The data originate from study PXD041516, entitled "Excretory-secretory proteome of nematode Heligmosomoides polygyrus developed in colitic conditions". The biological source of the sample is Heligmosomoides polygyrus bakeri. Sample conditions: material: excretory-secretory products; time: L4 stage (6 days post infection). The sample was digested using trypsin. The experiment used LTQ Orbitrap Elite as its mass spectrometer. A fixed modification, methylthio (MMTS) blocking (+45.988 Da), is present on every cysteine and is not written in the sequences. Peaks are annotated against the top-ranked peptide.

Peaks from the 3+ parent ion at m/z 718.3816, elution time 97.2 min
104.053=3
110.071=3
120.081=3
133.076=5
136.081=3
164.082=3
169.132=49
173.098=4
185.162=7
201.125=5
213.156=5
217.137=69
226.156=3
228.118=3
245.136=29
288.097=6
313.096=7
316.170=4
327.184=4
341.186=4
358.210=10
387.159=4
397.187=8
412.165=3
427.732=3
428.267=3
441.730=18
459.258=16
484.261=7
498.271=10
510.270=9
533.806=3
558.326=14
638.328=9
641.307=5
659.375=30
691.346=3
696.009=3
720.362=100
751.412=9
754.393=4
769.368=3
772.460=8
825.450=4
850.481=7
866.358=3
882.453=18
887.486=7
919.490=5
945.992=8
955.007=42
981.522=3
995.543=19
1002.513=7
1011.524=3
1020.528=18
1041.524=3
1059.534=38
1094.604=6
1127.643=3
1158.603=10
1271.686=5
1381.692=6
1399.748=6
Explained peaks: 358.210 [y3 +NPK]; 459.258 [y4 +T]; 558.326 [y5 +V]; 659.375 [y6 +T]; 772.460 [y7 +L]; 887.486 [y8 +D]; 1002.513 [y9 +D]; 1059.534 [y10 +G]; 1158.603 [y11 +V]; 1271.686 [y12 +L]; 1399.748 [y13 +Q]; 825.450 [y15^2 +HI]; 919.490 [y17^2 +ST]; 955.007 [y18^2 +A]; 1020.528 [y19^2 +M]; 245.136 [b2 +LM]; 316.170 [b3 +A]; 641.307 [b6 +STH]; 754.393 [b7 +I]; 882.453 [b8 +Q]; 441.730 [b8^2]; 995.543 [b9 +L]; 498.271 [b9^2]; 1094.604 [b10 +V]; 1381.692 [b13 +GDD]; 691.346 [b13^2]; 226.156 [y2-H2O]; 341.186 [y3-NH3]; 1041.524 [y10-H2O]; 1011.524 [y19-H2O^2]; 217.137 [a2]; 201.125 [internal-TV]; 397.187 [internal-ASTH]; 104.053 [immonium M]; 110.071 [immonium H]
Proposed sequence: LMASTHIQLVGDDLTVTNPK
Confidence: 99%
Mods: none | Bond coverage: 16 of 19 | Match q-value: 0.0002 | From protein: Enolase (HPBE_LOCUS19274, A0A183GB30) | Protein positions: 277-296 | Taxon: Heligmosomoides polygyrus | Residues the ladder does not order: S4-T5, N18-K20